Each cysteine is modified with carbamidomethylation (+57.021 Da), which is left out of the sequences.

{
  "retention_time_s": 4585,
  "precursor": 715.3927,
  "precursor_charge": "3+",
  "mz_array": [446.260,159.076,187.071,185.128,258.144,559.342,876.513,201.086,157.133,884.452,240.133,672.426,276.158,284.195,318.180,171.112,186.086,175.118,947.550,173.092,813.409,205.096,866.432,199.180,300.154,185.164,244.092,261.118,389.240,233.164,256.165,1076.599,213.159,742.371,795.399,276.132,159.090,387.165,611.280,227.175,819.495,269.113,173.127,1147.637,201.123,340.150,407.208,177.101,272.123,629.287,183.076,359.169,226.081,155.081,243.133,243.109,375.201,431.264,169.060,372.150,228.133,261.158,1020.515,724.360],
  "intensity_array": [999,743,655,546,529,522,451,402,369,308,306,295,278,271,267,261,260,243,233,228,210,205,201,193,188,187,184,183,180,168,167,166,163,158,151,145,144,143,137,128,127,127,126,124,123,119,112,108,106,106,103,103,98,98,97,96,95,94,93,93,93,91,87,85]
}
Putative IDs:
* DAGQGSLLAALAEAGFLIGLEK	almost certain
Mods: none
Calculated monoisotopic mass: 2143.1525 Da
Error: +1.8 ppm
Backbone bonds with an ion: 17 of 21
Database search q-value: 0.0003
Order not shown by the fragments: D1-A2, G5-L7, E21-K22
Ion assignments:
276.158 y2
389.240 y3
446.260 y4
559.342 y5
672.426 y6
819.495 y7
876.513 y8
947.550 y9
1076.599 y10
1147.637 y11
187.071 b2
244.092 b3
372.150 b4
629.287 b7
742.371 b8
813.409 b9
884.452 b10
258.144 y2-H2O
169.060 b2-H2O
226.081 b3-H2O
611.280 b7-H2O
724.360 b8-H2O
795.399 b9-H2O
866.432 b10-H2O
159.076 a2
157.133 internal LA-CO
171.112 internal IG
173.092 internal AE-CO
173.127 internal SL-CO
177.101 internal GF-CO
183.076 internal AE-H2O
185.128 internal LA
186.086 internal GQ
199.180 internal LL-CO
201.086 internal AE
201.123 internal SL
205.096 internal GF
227.175 internal LL
233.164 internal FL-CO
243.109 internal GQG
243.133 internal LE
256.165 internal LAA
261.158 internal FL
272.123 internal AEA
276.132 internal AGF
284.195 internal LIG
300.154 internal GLE
318.180 internal GFL
431.264 internal GFLI

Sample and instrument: Protein digestion was performed with trypsin. Peptide fragmentation: HCD.